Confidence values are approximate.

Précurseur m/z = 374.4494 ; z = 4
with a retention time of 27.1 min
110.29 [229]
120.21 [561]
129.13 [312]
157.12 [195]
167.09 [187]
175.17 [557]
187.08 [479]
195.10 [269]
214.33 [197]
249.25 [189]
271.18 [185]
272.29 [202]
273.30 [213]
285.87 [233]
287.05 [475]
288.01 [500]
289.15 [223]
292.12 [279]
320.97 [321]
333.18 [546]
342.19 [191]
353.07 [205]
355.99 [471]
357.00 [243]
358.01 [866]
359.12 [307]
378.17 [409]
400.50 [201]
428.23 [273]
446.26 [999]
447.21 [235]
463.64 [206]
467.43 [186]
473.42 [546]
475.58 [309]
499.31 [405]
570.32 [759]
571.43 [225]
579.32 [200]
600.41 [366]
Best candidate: ANRLDVADGHLTGR (confidence 99%)
Chemical formula: C61H103N23O21
Calculated mass: 1493.7699 Da
Precursor mass error: -0.9 ppm
Order taken from the database: N2-R3, L4-D5, V6-A7, D8-H10, T12-G13
Annotation: y_4 446.26, b_5 570.32, y_1 175.17, y_3 333.18, y_7++ 378.17, y_13+++ 475.58, b_8++ or y_4-H2O 428.23, y_4 iso1 447.21, b_5++ 285.87, imm(H) 110.29, b_5 iso1 571.43, y_9++ 463.64, y_1-H2O 157.12, b_3 342.19, y_3++ 167.09

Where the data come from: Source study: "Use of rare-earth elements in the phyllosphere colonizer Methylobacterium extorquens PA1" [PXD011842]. The sample was obtained from Methylorubrum extorquens PA1. Sample conditions: strain: PA1; material: bacterial cells; setting: in planta (Arabidopsis thaliana phyllosphere). Proteolysis: trypsin. Fragment spectra were generated by HCD and measured on Orbitrap Fusion. Fragment m/z values are accurate only to about 0.5.